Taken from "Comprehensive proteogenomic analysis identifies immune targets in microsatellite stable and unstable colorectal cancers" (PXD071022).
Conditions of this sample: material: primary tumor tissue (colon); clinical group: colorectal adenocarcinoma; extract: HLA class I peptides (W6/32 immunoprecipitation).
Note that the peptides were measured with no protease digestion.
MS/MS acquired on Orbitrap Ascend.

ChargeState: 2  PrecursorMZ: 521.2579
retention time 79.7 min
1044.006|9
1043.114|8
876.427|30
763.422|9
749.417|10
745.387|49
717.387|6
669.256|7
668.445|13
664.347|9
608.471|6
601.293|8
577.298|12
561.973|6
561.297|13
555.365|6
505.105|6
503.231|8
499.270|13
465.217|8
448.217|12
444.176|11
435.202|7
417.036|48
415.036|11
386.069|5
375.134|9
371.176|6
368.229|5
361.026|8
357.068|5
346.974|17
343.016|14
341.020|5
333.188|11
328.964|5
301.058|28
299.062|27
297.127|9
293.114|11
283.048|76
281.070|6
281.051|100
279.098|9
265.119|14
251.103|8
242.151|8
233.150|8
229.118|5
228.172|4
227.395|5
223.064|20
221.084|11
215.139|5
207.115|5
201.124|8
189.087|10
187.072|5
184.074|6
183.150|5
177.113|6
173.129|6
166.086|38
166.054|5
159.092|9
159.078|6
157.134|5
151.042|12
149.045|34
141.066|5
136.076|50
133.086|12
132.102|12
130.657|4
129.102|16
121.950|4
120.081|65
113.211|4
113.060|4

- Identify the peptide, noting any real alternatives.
  1) YDVKAPAMF, 99%

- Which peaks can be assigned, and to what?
  immonium F at 120.081; immonium Y at 136.076; y1 at 166.086; a2 at 251.103; b2 at 279.098; y2 at 297.127; internal KAPA at 368.229; internal APAM at 371.176; y4 at 465.217; b5 at 577.298; y6 at 664.347; b7 at 745.387; y7 at 763.422; b8 at 876.427